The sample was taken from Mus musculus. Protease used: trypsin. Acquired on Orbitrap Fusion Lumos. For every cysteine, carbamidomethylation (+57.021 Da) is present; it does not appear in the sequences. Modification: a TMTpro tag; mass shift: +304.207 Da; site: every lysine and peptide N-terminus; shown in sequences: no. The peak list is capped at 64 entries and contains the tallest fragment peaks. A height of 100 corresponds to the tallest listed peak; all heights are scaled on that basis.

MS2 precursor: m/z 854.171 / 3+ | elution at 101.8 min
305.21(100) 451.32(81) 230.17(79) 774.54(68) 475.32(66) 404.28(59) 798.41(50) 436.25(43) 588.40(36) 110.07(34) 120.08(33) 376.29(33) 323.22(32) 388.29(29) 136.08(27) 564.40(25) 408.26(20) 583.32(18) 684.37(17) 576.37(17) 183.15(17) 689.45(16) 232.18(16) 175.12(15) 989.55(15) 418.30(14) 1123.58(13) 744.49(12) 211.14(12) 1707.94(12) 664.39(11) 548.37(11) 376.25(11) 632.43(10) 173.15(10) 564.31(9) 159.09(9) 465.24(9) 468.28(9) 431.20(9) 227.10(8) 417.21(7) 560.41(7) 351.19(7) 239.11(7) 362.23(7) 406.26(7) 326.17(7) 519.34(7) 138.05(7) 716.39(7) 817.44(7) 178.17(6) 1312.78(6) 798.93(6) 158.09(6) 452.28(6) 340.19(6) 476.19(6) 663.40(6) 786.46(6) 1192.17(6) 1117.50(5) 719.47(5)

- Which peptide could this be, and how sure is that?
  MFTNPLDSSGKPLLK
How sure: 99%

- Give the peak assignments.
  y1 at 451.32, y2 at 564.40, y4 at 774.54, y6++ at 632.43, y8++ at 719.47, b1 at 436.25, b2 at 583.32, b3 at 684.37, b4 at 798.41, b7 at 1123.58, a1 at 408.26, internal-PLD at 326.17, internal-SSGK at 664.39, immonium F at 120.08, whole tag at 305.21

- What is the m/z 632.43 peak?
  m/z 632.43 is labelled y6++, which refers to the last 6 residues (GKPLLK), charge 2+.

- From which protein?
  Cap-specific mRNA (nucleoside-2'-O-)-methyltransferase 1 (Cmtr1, Q9DBC3), residues 249 to 263.

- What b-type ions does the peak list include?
  b1, b2, b3, b4 and b7.

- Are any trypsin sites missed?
  No.